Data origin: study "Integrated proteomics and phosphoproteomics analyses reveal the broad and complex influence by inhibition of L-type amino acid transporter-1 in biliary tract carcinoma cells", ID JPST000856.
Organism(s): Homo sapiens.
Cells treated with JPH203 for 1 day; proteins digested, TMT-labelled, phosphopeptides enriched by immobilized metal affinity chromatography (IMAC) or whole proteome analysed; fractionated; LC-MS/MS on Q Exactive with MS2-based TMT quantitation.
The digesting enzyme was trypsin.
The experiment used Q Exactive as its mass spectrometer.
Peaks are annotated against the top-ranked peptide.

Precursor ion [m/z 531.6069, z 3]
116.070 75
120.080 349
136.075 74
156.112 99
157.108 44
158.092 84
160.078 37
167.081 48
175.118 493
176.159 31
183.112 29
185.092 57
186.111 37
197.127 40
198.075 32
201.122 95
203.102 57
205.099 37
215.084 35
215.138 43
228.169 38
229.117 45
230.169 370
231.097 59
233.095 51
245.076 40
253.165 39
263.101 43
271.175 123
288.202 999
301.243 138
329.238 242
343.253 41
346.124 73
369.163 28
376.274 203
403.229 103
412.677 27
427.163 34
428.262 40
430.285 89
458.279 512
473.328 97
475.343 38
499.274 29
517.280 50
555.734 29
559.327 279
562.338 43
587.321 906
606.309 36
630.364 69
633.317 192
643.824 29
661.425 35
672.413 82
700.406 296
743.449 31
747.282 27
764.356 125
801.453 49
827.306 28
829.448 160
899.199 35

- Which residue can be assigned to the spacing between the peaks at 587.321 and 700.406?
  The residue matching the gap of 113.085 is leucine or isoleucine (L/I), residue mass 113.084.

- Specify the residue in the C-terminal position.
  It is arginine (R).

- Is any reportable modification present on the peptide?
  Yes. To be listed: a TMT 6/10/11-plex tag on the N-terminus.

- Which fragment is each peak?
  175.118 y1, 288.202 y2, 403.229 y3, 633.317 y5, 764.356 y6, 329.238 b1, 458.279 b2, 587.321 b3, 700.406 b4, 829.448 b5, 157.108 y1-H2O, 158.092 y1-NH3, 271.175 y2-NH3, 301.243 a1, 430.285 a2, 559.327 a3, 672.413 a4, 801.453 a5, 201.122 internal-DI-CO, 203.102 internal-TE-CO, 205.099 internal-MT-CO, 215.084 internal-MT-H2O, 229.117 internal-DI, 231.097 internal-TE, 233.095 internal-MT, 245.076 internal-ED, 346.124 internal-TED, 230.169 tag ion

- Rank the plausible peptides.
  (+229.16)-VEELEMTEDIR
Conf.: secure, 99%

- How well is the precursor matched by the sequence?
  Compared with the calculated m/z (531.6062), the error amounts to +1.4 ppm.

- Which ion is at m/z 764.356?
  The peak at m/z 764.356 is y6: the last 6 residues (MTEDIR), charge 1+.